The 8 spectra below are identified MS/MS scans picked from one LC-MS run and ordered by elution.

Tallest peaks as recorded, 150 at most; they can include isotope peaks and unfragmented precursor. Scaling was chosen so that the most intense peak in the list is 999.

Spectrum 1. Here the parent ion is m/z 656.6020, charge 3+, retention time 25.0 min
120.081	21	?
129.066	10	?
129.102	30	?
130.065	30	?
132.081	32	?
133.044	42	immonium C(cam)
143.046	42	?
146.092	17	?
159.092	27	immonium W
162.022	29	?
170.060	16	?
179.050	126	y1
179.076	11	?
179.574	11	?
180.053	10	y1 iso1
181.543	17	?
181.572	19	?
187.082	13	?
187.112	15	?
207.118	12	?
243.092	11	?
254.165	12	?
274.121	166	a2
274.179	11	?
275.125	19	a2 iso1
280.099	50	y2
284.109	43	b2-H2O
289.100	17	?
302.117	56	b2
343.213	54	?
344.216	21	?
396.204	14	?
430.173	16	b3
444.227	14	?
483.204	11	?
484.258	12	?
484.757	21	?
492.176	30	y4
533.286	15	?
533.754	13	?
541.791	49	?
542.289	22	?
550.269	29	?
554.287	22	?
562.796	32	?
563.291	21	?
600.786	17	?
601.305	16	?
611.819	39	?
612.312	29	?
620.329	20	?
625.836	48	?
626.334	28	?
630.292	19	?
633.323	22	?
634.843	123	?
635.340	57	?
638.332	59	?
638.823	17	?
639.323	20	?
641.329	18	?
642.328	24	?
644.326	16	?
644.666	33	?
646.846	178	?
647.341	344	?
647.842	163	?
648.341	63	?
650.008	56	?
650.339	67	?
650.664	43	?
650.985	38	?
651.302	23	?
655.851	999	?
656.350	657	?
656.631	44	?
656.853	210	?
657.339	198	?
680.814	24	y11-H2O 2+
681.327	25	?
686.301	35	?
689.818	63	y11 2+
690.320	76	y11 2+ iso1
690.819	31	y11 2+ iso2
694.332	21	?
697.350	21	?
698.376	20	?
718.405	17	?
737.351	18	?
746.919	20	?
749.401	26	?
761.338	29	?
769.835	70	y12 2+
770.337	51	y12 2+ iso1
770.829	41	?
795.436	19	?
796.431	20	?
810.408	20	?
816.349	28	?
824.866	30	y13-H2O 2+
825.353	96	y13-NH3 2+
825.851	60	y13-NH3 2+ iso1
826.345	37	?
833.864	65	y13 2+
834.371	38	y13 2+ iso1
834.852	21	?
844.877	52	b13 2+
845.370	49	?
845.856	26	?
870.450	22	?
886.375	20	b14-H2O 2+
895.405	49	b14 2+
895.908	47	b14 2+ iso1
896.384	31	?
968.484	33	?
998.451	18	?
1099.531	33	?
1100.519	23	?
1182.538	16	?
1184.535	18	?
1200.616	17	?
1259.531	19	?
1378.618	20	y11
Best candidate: DWQC(+57.02)PGKKRC(+57.02)C(+57.02)PDTC(+57.02)
ID confidence: highly likely, 90%
Modifications: carbamidomethylation on C4, carbamidomethylation on C10, carbamidomethylation on C11 and carbamidomethylation on C15
Error: -3.3 ppm
Residues the ladder does not order: D1-W2, P5-C11, P12-D13

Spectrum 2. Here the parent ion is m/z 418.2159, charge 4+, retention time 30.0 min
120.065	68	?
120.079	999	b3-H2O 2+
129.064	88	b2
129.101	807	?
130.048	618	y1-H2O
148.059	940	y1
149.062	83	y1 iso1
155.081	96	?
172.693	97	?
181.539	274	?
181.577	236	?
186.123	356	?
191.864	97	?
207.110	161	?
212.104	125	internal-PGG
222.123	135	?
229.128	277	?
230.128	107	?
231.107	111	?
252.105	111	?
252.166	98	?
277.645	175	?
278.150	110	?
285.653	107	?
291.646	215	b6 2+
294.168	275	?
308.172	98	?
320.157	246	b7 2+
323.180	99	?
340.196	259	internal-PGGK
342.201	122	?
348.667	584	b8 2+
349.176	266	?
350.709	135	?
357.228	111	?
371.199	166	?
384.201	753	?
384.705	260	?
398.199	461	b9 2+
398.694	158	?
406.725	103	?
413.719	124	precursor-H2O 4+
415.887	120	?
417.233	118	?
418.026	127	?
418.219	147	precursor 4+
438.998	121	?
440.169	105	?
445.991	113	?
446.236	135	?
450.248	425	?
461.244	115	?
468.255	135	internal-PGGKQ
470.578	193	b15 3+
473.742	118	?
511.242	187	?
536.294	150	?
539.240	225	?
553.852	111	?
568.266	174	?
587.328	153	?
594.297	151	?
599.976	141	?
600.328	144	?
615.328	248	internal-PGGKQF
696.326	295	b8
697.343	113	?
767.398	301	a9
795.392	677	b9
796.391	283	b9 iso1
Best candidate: AGKGMHGGVPGGKQFIE
ID confidence: highly likely, 90%
Modifications: none
Error: -3.7 ppm
Residues the ladder does not order: A1-G2, K3-H6, P10-F15

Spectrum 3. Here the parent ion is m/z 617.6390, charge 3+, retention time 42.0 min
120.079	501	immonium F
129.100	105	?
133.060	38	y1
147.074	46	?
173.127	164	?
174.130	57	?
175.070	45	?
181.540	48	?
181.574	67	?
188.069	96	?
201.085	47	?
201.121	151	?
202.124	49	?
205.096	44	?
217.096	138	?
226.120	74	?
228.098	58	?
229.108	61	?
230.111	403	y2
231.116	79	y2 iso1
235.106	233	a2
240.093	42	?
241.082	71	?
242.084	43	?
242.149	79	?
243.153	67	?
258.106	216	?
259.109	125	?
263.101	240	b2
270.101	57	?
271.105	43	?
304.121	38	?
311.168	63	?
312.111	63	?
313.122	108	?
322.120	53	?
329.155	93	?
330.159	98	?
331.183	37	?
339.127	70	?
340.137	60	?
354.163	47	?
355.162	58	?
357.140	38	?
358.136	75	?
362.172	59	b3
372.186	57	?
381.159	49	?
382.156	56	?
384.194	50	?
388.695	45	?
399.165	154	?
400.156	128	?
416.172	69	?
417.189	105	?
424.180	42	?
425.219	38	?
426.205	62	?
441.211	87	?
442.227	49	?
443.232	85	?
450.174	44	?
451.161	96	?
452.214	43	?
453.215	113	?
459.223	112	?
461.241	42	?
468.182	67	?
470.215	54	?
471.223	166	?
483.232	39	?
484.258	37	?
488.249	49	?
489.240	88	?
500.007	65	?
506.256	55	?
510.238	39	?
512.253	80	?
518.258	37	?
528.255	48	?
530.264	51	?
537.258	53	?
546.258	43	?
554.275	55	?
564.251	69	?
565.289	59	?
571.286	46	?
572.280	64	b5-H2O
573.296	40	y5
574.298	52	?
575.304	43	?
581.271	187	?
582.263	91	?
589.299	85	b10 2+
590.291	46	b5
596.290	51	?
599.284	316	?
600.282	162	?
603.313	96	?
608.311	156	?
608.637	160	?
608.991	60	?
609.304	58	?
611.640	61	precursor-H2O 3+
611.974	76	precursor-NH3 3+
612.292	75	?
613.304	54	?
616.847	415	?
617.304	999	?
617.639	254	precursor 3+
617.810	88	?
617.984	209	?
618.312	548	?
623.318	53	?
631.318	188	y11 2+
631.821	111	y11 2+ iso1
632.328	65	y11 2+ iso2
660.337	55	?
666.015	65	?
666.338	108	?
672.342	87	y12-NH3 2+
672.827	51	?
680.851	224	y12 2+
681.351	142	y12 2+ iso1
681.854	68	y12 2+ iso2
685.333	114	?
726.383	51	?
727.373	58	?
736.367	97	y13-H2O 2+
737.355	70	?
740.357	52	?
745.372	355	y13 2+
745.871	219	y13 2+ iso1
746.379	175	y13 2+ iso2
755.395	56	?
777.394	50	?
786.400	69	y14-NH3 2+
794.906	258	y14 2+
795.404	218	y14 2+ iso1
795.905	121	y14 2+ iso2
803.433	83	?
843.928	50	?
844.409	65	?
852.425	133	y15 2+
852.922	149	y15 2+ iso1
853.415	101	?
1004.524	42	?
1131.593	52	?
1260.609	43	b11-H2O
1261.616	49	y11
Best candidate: FDVEVGRTIC(+57.02)TKSQPN
ID confidence: highly likely, 90%
Modifications: carbamidomethylation on C10
Error: -2.2 ppm
Residues the ladder does not order: G6-C10, K12-Q14

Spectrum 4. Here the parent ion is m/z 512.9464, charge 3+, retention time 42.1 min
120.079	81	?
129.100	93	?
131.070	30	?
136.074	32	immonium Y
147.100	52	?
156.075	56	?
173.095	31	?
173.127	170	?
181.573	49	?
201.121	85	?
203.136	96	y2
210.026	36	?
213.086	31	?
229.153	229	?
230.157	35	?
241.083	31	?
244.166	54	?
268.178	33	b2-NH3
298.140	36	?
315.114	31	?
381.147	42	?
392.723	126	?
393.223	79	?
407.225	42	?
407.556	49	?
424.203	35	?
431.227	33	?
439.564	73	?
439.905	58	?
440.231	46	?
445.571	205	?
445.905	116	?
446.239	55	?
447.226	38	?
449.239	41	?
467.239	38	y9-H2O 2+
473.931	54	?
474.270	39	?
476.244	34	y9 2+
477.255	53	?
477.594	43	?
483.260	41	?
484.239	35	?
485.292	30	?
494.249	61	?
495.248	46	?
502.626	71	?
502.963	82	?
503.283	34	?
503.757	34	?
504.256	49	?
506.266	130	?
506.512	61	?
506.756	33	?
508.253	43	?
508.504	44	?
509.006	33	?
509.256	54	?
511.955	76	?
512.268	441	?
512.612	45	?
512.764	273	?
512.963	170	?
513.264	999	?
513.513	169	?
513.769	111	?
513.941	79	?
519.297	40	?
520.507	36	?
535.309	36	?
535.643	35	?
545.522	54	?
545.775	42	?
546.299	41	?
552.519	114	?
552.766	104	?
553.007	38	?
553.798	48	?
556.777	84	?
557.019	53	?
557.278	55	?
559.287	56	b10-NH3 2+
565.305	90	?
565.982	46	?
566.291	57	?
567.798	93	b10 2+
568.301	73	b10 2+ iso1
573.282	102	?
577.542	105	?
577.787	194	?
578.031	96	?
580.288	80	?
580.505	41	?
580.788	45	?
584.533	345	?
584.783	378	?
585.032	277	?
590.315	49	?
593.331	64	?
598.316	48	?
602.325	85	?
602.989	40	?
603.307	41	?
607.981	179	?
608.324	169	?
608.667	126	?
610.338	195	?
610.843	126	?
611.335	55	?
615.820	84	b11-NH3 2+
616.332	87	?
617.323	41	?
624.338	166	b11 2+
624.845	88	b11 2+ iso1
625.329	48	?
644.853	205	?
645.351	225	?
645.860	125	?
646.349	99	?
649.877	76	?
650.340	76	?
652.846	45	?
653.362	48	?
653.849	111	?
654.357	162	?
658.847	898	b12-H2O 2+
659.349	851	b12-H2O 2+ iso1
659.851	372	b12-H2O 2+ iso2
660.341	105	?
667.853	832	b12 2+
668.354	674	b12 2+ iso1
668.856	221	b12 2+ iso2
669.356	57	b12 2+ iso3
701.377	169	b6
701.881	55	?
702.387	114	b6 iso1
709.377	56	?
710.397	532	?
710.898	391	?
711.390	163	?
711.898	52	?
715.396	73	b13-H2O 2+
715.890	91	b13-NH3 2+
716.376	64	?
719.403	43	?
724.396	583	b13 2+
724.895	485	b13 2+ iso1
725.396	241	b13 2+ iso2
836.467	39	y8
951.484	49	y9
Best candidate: KRLGMDGYRGISLA
ID confidence: highly likely, 90%
Modifications: none
Error: -4.5 ppm
Residues the ladder does not order: K1-M5, G7-G10

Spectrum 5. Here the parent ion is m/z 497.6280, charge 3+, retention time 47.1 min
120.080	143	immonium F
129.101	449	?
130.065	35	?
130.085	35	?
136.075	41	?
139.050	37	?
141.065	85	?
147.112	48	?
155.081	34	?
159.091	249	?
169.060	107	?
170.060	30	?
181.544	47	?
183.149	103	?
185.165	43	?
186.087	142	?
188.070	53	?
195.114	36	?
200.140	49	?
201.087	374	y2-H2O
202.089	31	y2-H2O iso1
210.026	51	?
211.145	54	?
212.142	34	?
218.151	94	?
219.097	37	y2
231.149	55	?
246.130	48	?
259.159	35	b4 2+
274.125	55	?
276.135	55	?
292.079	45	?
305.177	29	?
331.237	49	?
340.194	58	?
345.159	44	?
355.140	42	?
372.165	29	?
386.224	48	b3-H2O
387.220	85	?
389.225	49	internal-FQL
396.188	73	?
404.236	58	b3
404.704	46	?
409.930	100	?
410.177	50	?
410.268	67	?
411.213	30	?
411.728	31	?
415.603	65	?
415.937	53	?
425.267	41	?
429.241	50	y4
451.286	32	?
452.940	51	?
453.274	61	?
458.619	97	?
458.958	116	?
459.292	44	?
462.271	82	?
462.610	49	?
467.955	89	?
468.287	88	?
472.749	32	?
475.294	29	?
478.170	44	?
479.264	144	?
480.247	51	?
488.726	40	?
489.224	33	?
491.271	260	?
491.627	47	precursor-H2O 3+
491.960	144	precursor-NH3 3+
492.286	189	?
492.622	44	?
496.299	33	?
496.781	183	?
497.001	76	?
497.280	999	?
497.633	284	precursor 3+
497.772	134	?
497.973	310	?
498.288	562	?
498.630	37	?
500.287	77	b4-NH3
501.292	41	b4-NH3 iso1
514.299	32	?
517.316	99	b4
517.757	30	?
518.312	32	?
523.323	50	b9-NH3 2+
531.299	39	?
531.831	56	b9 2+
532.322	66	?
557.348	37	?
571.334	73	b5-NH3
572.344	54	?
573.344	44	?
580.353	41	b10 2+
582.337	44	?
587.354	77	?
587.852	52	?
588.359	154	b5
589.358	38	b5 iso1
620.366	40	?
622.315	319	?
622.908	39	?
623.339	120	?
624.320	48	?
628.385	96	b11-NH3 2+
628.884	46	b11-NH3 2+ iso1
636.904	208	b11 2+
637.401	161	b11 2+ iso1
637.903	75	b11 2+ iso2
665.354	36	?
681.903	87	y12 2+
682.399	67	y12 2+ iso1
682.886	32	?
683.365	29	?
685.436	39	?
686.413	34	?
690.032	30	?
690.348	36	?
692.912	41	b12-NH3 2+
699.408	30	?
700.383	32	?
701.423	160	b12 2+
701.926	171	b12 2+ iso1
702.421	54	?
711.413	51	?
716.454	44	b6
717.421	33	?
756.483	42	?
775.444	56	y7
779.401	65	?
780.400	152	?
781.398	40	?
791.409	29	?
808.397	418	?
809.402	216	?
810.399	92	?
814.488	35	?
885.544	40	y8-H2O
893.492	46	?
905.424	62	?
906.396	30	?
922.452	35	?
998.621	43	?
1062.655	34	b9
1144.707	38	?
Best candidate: KFQLAKFKAPLEA
ID confidence: almost certain, 99%
Modifications: none
Error: -2.4 ppm
Residues the ladder does not order: F2-Q3, F7-A9
Probably co-isolated: ANWMC(+57.02)LAK [z=2] - y2 218.151, y3 331.237, y4 491.271, y5 622.315, y6 808.397

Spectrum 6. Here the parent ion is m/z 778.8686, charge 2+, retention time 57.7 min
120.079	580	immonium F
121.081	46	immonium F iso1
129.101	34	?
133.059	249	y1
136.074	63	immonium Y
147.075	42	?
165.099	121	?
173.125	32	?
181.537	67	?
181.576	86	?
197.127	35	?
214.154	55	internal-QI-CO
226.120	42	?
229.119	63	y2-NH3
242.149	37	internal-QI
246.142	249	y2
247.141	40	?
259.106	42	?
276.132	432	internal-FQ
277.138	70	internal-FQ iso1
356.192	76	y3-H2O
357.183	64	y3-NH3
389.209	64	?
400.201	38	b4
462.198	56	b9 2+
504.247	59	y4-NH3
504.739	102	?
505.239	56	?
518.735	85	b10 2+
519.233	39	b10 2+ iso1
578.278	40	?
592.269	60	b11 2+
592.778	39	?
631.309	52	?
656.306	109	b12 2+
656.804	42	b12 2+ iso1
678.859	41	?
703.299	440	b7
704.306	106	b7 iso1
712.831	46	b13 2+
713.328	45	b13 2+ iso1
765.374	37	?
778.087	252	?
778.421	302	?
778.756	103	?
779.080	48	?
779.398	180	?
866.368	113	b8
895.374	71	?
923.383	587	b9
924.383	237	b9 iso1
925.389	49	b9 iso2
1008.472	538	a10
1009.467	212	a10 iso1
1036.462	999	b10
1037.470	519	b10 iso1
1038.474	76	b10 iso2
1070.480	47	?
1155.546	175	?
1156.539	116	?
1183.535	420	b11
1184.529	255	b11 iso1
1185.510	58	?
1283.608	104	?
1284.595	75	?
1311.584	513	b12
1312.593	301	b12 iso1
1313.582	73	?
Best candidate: AGDRSTDYGIFQIN
ID confidence: almost certain, 99%
Modifications: none
Error: -2.6 ppm
Residues the ladder does not order: A1-R4, S5-D7

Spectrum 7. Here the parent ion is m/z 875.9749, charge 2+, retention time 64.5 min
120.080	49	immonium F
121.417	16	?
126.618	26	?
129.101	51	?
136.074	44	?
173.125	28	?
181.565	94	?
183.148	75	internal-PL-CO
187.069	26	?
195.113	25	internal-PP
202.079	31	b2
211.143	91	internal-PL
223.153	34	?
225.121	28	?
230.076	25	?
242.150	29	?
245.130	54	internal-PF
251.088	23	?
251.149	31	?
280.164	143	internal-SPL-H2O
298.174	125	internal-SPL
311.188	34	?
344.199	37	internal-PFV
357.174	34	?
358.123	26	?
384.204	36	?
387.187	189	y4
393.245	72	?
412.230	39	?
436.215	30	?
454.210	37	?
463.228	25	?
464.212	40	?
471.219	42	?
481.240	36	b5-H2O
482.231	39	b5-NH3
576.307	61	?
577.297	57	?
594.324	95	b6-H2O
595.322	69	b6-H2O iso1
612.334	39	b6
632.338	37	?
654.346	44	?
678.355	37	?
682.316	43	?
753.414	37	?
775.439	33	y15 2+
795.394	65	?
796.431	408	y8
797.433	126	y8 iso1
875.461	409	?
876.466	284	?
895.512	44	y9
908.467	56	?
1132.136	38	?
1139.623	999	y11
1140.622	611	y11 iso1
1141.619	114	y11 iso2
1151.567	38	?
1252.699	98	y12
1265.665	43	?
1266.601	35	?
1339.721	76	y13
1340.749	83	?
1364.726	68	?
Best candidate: NSPLSLPFVPGRVPPSS
ID confidence: highly likely, 90%
Modifications: none
Error: -3.5 ppm
Residues the ladder does not order: N1-S2, P3-L4, P7-F8, P10-V13, P14-S17

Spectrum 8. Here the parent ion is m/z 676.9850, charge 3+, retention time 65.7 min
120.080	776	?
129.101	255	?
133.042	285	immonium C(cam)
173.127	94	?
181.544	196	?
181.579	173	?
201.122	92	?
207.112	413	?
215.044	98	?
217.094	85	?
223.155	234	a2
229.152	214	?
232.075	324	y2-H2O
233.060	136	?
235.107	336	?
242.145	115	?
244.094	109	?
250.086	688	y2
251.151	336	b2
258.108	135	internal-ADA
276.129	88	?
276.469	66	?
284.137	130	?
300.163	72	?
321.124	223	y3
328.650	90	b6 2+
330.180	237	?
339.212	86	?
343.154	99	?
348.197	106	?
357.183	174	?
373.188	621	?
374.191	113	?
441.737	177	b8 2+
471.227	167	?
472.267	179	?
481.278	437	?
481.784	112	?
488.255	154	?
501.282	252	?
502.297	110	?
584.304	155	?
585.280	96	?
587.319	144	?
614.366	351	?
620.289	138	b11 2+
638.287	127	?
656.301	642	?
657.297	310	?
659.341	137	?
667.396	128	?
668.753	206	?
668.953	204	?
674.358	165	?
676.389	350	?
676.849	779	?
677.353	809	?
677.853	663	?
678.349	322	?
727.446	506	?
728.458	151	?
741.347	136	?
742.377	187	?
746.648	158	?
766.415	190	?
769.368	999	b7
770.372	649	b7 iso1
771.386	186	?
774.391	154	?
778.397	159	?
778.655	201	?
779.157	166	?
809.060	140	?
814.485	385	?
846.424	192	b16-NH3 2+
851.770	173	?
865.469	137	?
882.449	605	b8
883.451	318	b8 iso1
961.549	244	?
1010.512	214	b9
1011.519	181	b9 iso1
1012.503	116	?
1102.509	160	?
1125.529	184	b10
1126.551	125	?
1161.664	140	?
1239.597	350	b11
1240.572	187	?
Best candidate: HLSC(+57.02)SALLQDNIADAVAC(+57.02)A
ID confidence: almost certain, 99%
Modifications: carbamidomethylation on C4 and carbamidomethylation on C18
Error: -3.6 ppm
Residues the ladder does not order: H1-L2, S3-A6, I12-V16, C18-A19

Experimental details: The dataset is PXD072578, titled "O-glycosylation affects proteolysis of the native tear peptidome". The specimen is from Homo sapiens. Sample details: material: tear fluid; extract: endogenous peptides (10 kDa filtrate). No protease was added before measurement. Recorded with HCD fragmentation (instrument: Orbitrap Eclipse).